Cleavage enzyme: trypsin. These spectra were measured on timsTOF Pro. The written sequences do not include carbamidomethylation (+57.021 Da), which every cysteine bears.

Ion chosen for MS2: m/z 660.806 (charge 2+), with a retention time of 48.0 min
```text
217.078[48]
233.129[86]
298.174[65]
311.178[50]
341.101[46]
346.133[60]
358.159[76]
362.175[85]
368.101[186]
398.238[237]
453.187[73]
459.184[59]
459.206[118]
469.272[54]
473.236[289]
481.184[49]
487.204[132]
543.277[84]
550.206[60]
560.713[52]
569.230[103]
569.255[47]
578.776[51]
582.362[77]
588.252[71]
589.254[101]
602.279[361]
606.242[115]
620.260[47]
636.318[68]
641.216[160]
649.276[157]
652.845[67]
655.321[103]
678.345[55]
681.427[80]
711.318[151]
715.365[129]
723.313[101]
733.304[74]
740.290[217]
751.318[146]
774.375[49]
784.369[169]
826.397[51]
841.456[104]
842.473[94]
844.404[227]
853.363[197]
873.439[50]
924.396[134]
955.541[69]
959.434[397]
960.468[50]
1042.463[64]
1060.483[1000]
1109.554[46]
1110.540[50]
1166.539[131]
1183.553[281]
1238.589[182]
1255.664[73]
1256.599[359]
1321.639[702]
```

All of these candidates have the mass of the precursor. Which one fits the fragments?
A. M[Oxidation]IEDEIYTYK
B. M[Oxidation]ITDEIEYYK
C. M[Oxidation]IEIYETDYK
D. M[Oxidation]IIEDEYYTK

Best fit: B
Matched b and y ions stand at 1 for A, 8 for B, 1 for C and 1 for D.

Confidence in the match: 99%
Annotated peaks: 1060.48 y8, 959.43 y7, 602.28 y4, 473.24 y3, 844.40 y6, 784.37 b7-CH4SO, 487.20 int DEIE, 715.37 y5, 459.21 int ITDE, 606.24 b5, 233.13 a2, 362.18 b3, 358.16 int DEI, 298.17 b3-CH4SO, 1042.46 y8-H2O, 459.18 b4-H2O, 578.78 y9-NH3++, 826.40 y6-H2O, 569.26 int IEYY